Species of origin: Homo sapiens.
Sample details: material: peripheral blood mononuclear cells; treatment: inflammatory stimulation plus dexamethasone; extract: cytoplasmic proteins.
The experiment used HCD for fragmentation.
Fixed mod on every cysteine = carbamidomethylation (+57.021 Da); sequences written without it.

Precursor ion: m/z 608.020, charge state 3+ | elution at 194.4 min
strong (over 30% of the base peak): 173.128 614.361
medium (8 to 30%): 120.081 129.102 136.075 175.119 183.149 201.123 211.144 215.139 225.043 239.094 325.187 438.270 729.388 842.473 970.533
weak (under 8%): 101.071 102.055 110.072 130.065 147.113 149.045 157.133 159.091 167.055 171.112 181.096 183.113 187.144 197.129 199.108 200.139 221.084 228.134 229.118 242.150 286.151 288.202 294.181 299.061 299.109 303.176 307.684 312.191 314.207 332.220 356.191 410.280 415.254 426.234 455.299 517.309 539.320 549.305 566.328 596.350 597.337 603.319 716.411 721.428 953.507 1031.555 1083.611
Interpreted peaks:
175.12 y1
303.18 y2
517.31 y4
614.36 y5
307.68 y5++
729.39 y6
842.47 y7
970.53 y8
1083.61 y9
201.12 b2
314.21 b3
415.25 b4
286.15 y2-NH3
596.35 y5-H2O
597.34 y5-NH3
356.19 y6-H2O++
953.51 y8-NH3
183.11 b2-H2O
721.43 b7-H2O
173.13 a2
171.11 internal TP-CO
181.10 internal TP-H2O
183.15 internal PL-CO
187.14 internal LT-CO
197.13 internal LT-H2O
199.11 internal TP
200.14 internal LN-CO
211.14 internal PL
215.14 internal LT
228.13 internal LN
229.12 internal ID
242.15 internal LQ
294.18 internal LTP-H2O
312.19 internal LTP
325.19 internal PLN
426.23 internal TPLN
438.27 internal PLNL
566.33 internal PLNLQ
101.07 immonium Q
Sequence: SLLTPLNLQIDPTIQR 0.99
PTMs: none
Formula: C81H140N22O25
Monoisotopic mass: 1821.0360 Da
Explained intensity: 74%
Backbone bonds with an ion: 11 of 15
Protein match: Keratin, type II cytoskeletal 6A (KRT6A, P02538)
Residues: 143-158
Measured neutral mass: 1821.038 Da
Residues whose order the peaks leave open: S1-L2, P5-N7, T13-I14